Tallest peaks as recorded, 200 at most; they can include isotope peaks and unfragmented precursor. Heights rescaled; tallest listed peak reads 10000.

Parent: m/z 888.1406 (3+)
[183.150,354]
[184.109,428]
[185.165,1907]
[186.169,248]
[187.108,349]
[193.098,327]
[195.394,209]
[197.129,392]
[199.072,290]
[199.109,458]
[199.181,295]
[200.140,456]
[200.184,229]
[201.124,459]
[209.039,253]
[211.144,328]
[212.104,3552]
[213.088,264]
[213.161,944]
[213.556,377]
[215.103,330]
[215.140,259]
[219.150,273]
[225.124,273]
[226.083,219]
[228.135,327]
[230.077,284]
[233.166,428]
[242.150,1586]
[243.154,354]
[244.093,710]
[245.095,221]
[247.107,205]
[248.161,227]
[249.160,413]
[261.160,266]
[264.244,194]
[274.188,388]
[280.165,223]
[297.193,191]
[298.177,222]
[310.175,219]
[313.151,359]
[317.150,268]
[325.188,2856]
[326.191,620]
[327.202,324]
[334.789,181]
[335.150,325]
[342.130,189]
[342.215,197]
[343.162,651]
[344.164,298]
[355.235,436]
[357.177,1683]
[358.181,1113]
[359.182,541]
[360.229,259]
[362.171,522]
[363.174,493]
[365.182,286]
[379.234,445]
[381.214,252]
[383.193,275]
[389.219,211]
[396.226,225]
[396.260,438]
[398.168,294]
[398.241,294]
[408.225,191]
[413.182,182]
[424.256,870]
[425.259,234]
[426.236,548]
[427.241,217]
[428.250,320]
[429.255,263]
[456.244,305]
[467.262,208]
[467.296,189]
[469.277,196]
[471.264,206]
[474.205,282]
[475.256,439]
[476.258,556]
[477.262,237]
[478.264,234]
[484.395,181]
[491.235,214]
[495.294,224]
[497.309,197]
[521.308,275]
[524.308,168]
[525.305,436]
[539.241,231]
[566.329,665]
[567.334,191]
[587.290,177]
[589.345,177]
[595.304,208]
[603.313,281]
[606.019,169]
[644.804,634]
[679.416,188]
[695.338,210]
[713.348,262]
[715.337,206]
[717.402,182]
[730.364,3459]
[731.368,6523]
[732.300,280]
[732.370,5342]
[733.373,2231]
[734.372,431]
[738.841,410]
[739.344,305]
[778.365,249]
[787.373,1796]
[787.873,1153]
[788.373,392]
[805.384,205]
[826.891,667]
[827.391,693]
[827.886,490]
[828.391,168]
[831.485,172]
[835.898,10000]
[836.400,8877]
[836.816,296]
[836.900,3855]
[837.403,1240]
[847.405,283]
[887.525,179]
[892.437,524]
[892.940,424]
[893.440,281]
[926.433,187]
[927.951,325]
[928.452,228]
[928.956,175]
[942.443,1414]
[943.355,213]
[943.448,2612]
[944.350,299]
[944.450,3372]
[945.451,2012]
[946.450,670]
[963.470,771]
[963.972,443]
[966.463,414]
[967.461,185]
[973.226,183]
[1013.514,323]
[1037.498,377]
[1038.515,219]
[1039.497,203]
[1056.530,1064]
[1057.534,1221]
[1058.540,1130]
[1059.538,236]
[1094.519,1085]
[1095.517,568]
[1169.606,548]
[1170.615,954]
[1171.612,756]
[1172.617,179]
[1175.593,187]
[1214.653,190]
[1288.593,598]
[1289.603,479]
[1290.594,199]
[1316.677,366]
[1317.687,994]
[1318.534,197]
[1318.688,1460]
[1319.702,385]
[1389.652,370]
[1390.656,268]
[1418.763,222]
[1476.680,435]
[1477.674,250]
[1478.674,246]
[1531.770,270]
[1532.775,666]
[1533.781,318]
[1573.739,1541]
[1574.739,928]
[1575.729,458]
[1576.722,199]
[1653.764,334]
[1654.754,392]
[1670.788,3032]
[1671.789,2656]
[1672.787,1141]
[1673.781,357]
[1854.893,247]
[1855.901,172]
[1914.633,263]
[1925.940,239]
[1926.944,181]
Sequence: VLTPNLVAALPPSTH[Carbamidomethyl]GAGWQLFC[Carbamidomethyl]R
Probability correct: 0.90
Mods: carbamidomethylation on H15 and carbamidomethylation on C23
Elemental formula: C121H188N34O32S
Share of listed intensity explained: 48%
Bonds covered: 15 of 23
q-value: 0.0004
Source protein: Proprotein convertase subtilisin/kexin type 9 (PCSK9, Q8NBP7)
Location: 435-458
Organism: Homo sapiens
Measured neutral mass: 2661.400 Da
Marked peaks:
y2: 335.15
y4: 595.30
y7: 966.46
y8: 1037.50
y9: 1094.52
y10: 1288.59
y10 2+: 644.80
y11: 1389.65
y11 2+: 695.34
y12: 1476.68
y12 2+: 738.84
y13: 1573.74
y13 2+: 787.37
y14: 1670.79
y14 2+: 835.90
y15 2+: 892.44
y16: 1854.89
y16 2+: 927.95
y17: 1925.94
y17 2+: 963.47
b2: 213.16
b5: 525.31
y9-NH3 2+: 539.24
y13-H2O 2+: 778.37
y14-NH3: 1653.76
y14-H2O 2+: 826.89
a2: 185.17
a5: 497.31
internal VAA: 242.15
internal TPN: 313.15
internal PNL: 325.19
internal NLV: 327.20
internal LVAA: 355.24
internal ALPP: 379.23
internal PPST: 383.19
internal QLF: 389.22
internal NLVA: 398.24
internal PNLV: 424.26
internal LTPN: 426.24
internal PNLVA: 495.29
internal PNLVAA: 566.33
a2 iso1: 186.17
internal VAA iso1: 243.15
internal PNL iso1: 326.19
internal PNLV iso1: 425.26
internal LTPN iso1: 427.24
internal PNLVAA iso1: 567.33
y12 2+ iso1: 739.34
y13 2+ iso1: 787.87
y13 2+ iso2: 788.37
y14-H2O 2+ iso1: 827.39
y14-H2O 2+ iso2: 827.89
y14-H2O 2+ iso3: 828.39
y14 2+ iso1: 836.40
y14 2+ iso2: 836.90
y14 2+ iso3: 837.40
y15 2+ iso1: 892.94
y15 2+ iso2: 893.44
y16 2+ iso1: 928.45
y16 2+ iso2: 928.96
y17 2+ iso1: 963.97
y7 iso1: 967.46
y9 iso1: 1095.52
y10 iso1: 1289.60
y11 iso1: 1390.66
y12 iso1: 1477.67
y12 iso2: 1478.67
y13 iso1: 1574.74
y13 iso2: 1575.73
y13 iso3: 1576.72
y14-NH3 iso1: 1654.75
y14 iso1: 1671.79
y14 iso2: 1672.79
y14 iso3: 1673.78
y16 iso1: 1855.90
y17 iso1: 1926.94

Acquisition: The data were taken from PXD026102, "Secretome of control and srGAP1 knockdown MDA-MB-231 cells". The sample derives from Homo sapiens. Conditions of this sample: strain: MDA-MB-231; material: conditioned medium (secretome); health: breast cancer; time: 48 h conditioning. Enzymatic digestion was performed using trypsin. The spectra were recorded on Q Exactive HF.